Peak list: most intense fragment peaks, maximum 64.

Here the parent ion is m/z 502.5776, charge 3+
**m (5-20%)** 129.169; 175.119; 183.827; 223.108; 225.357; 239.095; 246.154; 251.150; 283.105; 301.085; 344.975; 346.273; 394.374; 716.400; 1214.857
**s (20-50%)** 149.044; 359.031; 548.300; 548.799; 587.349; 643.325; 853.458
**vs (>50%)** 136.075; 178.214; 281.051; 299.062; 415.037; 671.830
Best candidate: YSC(cam)K(gg)HEEVIAR
Confidence: 99%
PTMs: carbamidomethylation on C3 and a diglycine remnant of ubiquitin on K4; Mass error: +1.1 ppm; Bonds covered: 7 of 10; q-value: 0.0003; Protein match: Peptide-N(4)-(N-acetyl-beta-glucosaminyl)asparagine amidase (NGLY1, Q96IV0); Position in protein: 391-401; Organism: Homo sapiens; Measured neutral mass: 1504.711 Da; Order not fixed by the main ion series: S2-C3, E7-I9
Peak annotations: 136.08 = imm Y | 175.12 = y1 | 223.11 = a2 | 246.15 = y2 | 548.30 = y8 2+ | 548.80 = y8 2+ M+1 | 587.35 = y5 | 671.83 = y10 2+ | 716.40 = y6 | 853.46 = y7

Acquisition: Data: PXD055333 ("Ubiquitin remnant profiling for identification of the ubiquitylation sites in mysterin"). The sample material stems from Homo sapiens. HEK293T lysates trypsin-digested; K-ε-GG ubiquitin remnant peptides enriched (PTMScan kit); EASY-nLC 1200 C18 120-min gradient; Orbitrap Fusion Lumos DDA, HCD 30%. Conditions of this sample: strain: HEK293T; material: cells; genotype: mysterin RING finger and ATPase mutant (H4014N/K2426A/K2775A) overexpression; extract: K-ε-GG ubiquitin remnant peptide enrichment. The protease here was trypsin. Instrument: Orbitrap Fusion Lumos; fragmentation: HCD.